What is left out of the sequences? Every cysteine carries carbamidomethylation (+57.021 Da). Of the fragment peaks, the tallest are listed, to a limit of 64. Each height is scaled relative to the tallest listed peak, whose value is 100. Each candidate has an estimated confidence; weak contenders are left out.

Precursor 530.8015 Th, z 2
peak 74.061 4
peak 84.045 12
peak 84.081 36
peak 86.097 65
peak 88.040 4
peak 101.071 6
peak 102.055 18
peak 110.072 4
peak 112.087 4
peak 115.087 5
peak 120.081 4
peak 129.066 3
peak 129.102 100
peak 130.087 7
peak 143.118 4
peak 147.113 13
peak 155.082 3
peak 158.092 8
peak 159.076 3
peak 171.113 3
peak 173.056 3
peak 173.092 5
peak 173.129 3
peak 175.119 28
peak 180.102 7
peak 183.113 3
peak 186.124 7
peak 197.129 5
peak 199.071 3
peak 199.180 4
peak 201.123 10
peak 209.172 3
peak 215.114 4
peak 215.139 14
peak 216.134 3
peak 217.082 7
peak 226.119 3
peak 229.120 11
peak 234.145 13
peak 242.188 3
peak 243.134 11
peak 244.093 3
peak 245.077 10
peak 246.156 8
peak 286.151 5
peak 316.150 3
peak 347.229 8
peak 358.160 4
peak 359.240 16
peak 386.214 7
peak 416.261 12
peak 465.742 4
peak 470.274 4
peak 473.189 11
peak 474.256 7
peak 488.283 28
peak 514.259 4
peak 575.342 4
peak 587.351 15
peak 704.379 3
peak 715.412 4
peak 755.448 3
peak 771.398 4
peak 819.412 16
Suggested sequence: LKDELDISK
Probability: 0.99
Also possible: none found
Modifications: none | Formula: C46H81N11O17 | Precursor mass error: +6.8 ppm | Matched intensity: 52% | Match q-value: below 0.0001 | Observed mass: 1059.588 Da | Order not fixed by the main ion series: L5-D6
Fragment assignments: 147.113 = y1, 234.145 = y2, 347.229 = y3, 575.342 = y5, 704.379 = y6, 819.412 = y7, 474.256 = y8++, 242.188 = b2, 129.102 = y1-H2O, 130.087 = y1-NH3, 216.134 = y2-H2O, 465.742 = y8-NH3++, 316.150 = internal-DIS, 358.160 = internal-DEL, 473.189 = internal-DELD, 84.045 = imm E-H2O, 84.081 = imm K-NH3, 86.097 = imm L/I, 88.040 = imm D, 102.055 = imm E

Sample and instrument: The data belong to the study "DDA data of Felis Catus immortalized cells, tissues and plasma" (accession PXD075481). Sample source (organism): Felis catus. Recorded for this sample: material: brain tissue; health: healthy. Digestion of the proteins employed trypsin. MS instrument: Q Exactive HF | fragmentation: HCD.